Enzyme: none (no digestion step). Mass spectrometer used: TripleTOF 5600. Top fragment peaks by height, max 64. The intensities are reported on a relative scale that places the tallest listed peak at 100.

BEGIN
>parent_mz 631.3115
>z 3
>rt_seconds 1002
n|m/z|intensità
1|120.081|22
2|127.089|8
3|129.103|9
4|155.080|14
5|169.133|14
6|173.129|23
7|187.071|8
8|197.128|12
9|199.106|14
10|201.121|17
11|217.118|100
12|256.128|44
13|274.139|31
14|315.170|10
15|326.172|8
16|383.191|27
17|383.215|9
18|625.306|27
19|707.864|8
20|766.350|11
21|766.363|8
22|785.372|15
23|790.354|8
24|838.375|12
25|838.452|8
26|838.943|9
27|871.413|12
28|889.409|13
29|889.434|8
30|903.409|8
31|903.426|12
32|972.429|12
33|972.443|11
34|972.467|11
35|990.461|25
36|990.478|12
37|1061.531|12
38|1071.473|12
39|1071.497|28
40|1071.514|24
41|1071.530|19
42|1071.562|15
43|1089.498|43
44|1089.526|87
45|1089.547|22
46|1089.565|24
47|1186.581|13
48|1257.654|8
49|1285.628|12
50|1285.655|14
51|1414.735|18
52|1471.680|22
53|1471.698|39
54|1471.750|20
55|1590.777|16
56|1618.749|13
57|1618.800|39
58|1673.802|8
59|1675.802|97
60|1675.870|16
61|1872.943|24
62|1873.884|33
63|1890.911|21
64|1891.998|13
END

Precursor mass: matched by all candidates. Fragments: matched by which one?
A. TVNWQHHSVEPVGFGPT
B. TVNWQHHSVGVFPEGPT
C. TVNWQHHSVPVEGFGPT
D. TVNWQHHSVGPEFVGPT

Candidate C. Count of matched b and y ions: 11 for A, 10 for B, 13 for C and 10 for D.

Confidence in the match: 0.99
Fragment ions: Imm-F at 120.08, int. VP-CO at 169.13, a2 at 173.13, int. EG at 187.07, int. VP at 197.13, y2-H2O at 199.11, b2 at 201.12, y2 at 217.12, y3-H2O at 256.13, y3 at 274.14, b3 at 315.17, int. PVE at 326.17, int. PVEG at 383.19, precursor-H2O+++ at 625.31, b6 at 766.36, y8-H2O at 785.37, b7 at 903.43, b8-H2O at 972.44, b8 at 990.46, a9 at 1061.53, b9-H2O at 1071.51, b9 at 1089.53, b10 at 1186.58, a11 at 1257.65, b11 at 1285.66, b13 at 1471.70, a14 at 1590.78, b14 at 1618.80, y15-H2O at 1673.80, b15 at 1675.80